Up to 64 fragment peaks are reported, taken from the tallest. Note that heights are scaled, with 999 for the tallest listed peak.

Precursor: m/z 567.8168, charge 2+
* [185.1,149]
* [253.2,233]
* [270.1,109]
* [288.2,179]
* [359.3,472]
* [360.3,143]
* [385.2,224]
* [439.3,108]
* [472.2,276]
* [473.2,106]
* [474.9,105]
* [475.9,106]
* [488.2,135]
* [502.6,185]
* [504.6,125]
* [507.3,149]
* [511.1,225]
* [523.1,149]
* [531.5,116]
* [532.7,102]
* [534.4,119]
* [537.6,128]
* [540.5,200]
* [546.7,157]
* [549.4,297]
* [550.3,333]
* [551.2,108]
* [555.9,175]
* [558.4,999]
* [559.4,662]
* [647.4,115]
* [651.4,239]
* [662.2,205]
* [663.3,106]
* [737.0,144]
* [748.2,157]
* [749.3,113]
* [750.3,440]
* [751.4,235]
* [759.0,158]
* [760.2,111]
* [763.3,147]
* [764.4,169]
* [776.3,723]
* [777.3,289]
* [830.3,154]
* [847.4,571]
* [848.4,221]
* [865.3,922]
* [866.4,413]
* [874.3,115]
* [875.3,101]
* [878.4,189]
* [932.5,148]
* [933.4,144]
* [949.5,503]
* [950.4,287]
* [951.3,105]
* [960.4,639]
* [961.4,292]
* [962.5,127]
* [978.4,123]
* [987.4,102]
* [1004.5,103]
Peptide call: IRDVYEALR (99%)
PTMs: none | Formula: C50H83N15O15 | Precursor error: -0.2 ppm | Matched intensity: 49% | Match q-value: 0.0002 | From protein: Phosphoribulokinase (KP509_37G044300, A0A8T2Q8H4) | Measured neutral mass: 1133.619 Da
Fragment annotation:
prec-H2O++ 558.4
y7 865.3
b6 776.3
b8 960.4
b7 847.4
y3 359.3
y6 750.3
y7 13C 866.4
b8 13C 961.4
b6 13C 777.3
y5 651.4
y6 13C 751.4
b2-NH3 253.2
b3 385.2
y2 288.2
y3 13C 360.3
y4 488.2
b5 647.4
b2 270.1
y8-NH3 1004.5

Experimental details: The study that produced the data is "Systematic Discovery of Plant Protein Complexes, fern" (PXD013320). The origin of the sample is Ceratopteris richardii. The sample: run type: fraction series; material: frond extract; extract: native extract, size exclusion chromatography. Proteins were subjected to digestion with trypsin. Instrument | Orbitrap Fusion. Fragments were measured at unit resolution, so match them within 0.5 m/z.